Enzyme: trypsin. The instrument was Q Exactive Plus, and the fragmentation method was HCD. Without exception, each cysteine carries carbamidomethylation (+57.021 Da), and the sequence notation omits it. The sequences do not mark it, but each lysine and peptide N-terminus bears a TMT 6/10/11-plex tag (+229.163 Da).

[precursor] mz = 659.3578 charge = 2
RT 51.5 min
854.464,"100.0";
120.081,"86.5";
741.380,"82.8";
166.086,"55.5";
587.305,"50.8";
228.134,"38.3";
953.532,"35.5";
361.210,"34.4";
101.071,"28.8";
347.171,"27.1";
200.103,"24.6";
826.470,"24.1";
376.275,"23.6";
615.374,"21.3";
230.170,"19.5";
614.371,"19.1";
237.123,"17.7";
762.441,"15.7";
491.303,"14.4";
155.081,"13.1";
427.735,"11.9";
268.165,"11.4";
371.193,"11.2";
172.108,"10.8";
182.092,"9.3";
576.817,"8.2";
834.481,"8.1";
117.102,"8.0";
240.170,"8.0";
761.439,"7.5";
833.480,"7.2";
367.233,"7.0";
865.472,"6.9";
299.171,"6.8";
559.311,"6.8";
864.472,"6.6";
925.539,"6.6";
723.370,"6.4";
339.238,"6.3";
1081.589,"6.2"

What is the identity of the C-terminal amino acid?
F = phenylalanine.

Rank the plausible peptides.
MPEPGLVQAF
Confidence: secure

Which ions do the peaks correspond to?
101.071 (imm(Q)); 120.081 (imm(F)); 155.081 (int. PG); 166.086 (y1); 172.108 (int. QA-CO); 200.103 (int. QA); 228.134 (int. VQ); 230.170 (tag ion); 237.123 (y2); 268.165 (int. PGL); 299.171 (int. VQA); 347.171 (y3-H2O); 361.210 (b1); 367.233 (int. PGLV); 559.311 (a3); 587.305 (b3); 723.370 (b5-H2O); 741.380 (b5); 826.470 (a6); 854.464 (b6); 925.539 (a7); 953.532 (b7); 1081.589 (b8)

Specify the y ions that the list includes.
y1 and y2.

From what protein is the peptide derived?
Outer membrane lipoprotein carrier protein LolA (E8L03_03775, A0ABX6NCY0), residues 163 to 172; the same sequence is also encoded elsewhere (other genes: 1).

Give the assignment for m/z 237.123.
m/z 237.123: y2, the last 2 residues (AF), charge 1+.